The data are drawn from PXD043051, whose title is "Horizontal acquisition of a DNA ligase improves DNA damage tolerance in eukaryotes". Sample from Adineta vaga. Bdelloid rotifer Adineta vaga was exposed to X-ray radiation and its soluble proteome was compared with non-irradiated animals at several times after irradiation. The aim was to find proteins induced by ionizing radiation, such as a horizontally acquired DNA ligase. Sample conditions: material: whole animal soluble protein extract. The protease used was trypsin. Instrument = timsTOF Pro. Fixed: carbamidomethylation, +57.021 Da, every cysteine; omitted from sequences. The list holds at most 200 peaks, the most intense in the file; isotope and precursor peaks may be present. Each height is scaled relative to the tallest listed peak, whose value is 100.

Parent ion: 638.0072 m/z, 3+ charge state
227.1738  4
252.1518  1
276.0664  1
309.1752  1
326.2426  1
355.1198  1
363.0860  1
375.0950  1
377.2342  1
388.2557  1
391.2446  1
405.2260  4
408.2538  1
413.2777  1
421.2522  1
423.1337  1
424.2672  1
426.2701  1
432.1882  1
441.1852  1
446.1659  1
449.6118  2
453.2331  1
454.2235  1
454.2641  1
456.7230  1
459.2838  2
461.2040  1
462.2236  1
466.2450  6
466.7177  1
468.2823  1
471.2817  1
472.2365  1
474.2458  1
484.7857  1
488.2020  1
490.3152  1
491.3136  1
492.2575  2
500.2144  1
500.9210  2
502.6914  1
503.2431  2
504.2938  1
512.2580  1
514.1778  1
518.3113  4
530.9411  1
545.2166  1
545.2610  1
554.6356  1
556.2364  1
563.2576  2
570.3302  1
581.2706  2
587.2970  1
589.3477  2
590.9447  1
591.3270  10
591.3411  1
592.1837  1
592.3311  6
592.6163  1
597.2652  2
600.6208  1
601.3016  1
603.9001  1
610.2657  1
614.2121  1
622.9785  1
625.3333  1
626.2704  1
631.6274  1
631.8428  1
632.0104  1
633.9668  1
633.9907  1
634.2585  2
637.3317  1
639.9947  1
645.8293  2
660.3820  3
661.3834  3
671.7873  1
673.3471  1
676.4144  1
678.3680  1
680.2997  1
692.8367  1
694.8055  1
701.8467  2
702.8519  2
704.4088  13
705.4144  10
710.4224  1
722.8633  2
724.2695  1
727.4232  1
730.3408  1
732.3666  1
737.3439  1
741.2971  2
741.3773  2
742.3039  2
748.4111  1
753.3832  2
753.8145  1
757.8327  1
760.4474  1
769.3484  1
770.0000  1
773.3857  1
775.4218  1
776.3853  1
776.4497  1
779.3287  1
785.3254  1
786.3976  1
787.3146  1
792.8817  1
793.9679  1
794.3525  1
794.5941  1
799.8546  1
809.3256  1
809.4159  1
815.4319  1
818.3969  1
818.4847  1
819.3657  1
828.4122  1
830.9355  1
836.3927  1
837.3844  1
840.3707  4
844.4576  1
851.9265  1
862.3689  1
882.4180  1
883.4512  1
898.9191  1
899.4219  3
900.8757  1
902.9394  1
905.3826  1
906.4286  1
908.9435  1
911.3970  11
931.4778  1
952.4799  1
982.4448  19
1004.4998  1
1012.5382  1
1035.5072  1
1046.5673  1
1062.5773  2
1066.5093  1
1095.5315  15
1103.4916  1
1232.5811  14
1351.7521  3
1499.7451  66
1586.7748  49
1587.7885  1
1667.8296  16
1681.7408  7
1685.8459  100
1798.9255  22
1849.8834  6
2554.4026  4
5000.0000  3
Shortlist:
- IIVSPGLHIAAVCDSFGR (prob. 99%)
PTMs: only the fixed ones; Molecular formula: C85H138N24O24S; Calculated mass: 1911.0037 Da
What each peak is:
- y4, 466.2450
- y5, 581.2706
- y6, 741.2971
- y7, 840.3707
- y8, 911.3970
- y9, 982.4448
- y10, 1095.5315
- y11, 1232.5811
- y12++, 673.3471
- y13++, 701.8467
- y14, 1499.7451
- y15, 1586.7748
- y16, 1685.8459
- y17, 1798.9255
- b2, 227.1738
- b3, 326.2426
- b4, 413.2777
- y5-H2O, 563.2576
- y6-NH3, 724.2695
- y13-H2O++, 692.8367
- y14-H2O++, 741.3773
- y16-H2O, 1667.8296
- precursor-H2O+++, 632.0104
- int(CD), 276.0664
- int(PGLH), 405.2260
- int(PGLHI), 518.3113
- int(PGLHIA), 589.3477
- y15 isotope, 1587.7885